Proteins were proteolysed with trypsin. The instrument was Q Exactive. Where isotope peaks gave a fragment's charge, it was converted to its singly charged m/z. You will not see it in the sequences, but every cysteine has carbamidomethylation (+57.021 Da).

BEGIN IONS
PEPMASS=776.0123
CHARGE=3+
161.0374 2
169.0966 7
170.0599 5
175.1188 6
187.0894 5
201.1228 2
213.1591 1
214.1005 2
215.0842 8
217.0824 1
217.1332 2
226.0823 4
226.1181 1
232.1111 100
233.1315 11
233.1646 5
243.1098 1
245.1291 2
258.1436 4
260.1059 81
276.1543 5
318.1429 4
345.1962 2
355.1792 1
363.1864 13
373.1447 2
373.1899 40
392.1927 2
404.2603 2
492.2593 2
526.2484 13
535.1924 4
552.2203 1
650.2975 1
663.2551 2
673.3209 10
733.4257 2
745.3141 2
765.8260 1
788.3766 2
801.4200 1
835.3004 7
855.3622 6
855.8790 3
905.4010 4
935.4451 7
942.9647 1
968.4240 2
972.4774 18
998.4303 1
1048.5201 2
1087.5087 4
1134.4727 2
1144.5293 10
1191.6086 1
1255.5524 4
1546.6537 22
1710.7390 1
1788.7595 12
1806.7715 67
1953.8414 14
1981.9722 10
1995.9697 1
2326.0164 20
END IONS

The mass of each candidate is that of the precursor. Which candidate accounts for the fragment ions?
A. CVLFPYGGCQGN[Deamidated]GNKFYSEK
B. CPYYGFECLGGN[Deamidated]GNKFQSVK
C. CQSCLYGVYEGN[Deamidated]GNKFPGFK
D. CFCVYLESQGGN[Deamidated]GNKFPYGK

Result: A, CVLFPYGGCQGN[Deamidated]GNKFYSEK.

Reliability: 0.99
Marked peaks: 232.1111 (a2); 260.1059 (b2); 1806.7715 (y16); 373.1899 (b3); 1546.6537 (y14); 2326.0164 (p); 972.4774 (y8); 1953.8414 (y17); 526.2484 (y4); 363.1864 (y3); 1788.7595 (y16-H2O); 1144.5293 (y10); 673.3209 (y5); 855.3622 (y15++); 276.1543 (y2); 318.1429 (int(PYG)); 1087.5087 (y9); 535.1924 (int(PYGGC)); 258.1436 (y2-H2O); 1255.5524 (y11-NH3); 663.2551 (int(PYGGCQ)); 345.1962 (a3); 217.1332 (int(FP-CO)); 745.3141 (y13++); 968.4240 (y17-H2O++); 245.1291 (int(FP)); 801.4200 (y6); 213.1591 (int(VL)); 355.1792 (b3-H2O); 217.0824 (int(SE))